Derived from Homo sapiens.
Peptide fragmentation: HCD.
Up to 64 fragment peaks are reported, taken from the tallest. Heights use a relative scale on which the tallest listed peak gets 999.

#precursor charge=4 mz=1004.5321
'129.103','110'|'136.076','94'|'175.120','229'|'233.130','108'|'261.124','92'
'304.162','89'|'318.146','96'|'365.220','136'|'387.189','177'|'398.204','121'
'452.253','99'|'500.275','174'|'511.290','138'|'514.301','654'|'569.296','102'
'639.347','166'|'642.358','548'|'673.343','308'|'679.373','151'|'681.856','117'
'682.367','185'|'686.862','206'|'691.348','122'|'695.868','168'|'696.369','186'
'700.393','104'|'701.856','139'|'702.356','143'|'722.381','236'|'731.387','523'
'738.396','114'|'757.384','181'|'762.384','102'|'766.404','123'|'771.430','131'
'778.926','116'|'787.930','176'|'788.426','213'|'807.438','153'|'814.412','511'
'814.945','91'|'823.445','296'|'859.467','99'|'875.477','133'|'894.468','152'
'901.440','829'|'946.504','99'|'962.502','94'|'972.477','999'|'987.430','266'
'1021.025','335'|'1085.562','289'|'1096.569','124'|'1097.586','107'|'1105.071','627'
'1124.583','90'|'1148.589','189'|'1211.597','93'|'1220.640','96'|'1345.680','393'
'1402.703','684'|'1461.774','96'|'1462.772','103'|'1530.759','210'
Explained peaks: y1 = 175.120, y2 = 304.162, y4 = 514.301, y5 = 642.358, y6 = 757.384, y7 = 814.412, y8 = 901.440, y9 = 972.477, y10 = 1085.562, y12 = 1345.680, y12++ = 673.343, y13 = 1402.703, y13++ = 701.856, y14 = 1530.759, y19++ = 1021.025, y21++ = 1105.071, y22++ = 1148.589, internal PY-CO = 233.130, internal PY = 261.124, internal GPY = 318.146, internal PAPV = 365.220, internal PVSN = 398.204, internal PAPVS = 452.253, internal PVSNL = 511.290, internal PVSNLQ = 639.347, immonium Y = 136.076, y13++ 13C = 702.356
Peptide: PPNPLLNRTM(ox)ATAALAASPAPVSNLQGPYLASGDQPLER, good, 90%
Mods: oxidation on M10; Formula: C175H284N50O56S; Calculated monoisotopic mass: 4014.0633 Da; Share of listed intensity explained: 60%; From protein: Voltage-dependent L-type calcium channel subunit beta-1 (CACNB1, Q02641); Protein positions: 419-457; Residues whose order the peaks leave open: P1-A17, P19-A20, P21-L25, P28-Y29, P36-L37